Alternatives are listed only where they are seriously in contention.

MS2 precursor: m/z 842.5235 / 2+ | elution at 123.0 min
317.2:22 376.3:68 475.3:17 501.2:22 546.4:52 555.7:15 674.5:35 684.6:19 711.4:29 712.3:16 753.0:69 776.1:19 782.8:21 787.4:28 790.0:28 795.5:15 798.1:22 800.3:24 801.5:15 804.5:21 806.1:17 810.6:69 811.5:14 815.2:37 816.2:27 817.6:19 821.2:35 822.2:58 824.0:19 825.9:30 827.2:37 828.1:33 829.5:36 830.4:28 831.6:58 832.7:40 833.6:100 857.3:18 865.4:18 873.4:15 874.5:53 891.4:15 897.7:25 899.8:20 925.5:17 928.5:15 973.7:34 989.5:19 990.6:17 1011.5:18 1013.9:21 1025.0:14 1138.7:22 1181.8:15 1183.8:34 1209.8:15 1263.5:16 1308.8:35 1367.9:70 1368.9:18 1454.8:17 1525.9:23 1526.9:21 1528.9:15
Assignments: {"317.2": "b1", "376.3": "y1", "475.3": "y2", "501.2": "b3", "546.4": "y3", "674.5": "y4", "684.6": "y11 2+", "711.4": "b5", "712.3": "b5 iso1", "810.6": "b6", "811.5": "b6 iso1", "833.6": "precursor-H2O 2+", "874.5": "y6", "897.7": "b7", "973.7": "y7", "1138.7": "b9", "1181.8": "a10", "1183.8": "y9", "1209.8": "b10", "1308.8": "b11", "1367.9": "y11", "1368.9": "y11 iso1"}
Proposed sequence: [TMT6plex]-SPSPLVSLQAVK[TMT6plex]
Posterior probability: 99%
Other possibilities: none close
Mass error: -0.7 ppm | Cleavages seen: 9 of 11 | Protein: BLOC-2 complex member HPS5 (HPS5, Q9UPZ3) | Position in protein: 532-543 | Taxon: Homo sapiens | Stretches of unproven order: P2-S3, P4-L5

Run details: Sample species: Homo sapiens. Proteins were subjected to digestion with trypsin. Precursors were fragmented using CID; instrument: Orbitrap Fusion. Fragment m/z values are accurate only to about 0.5.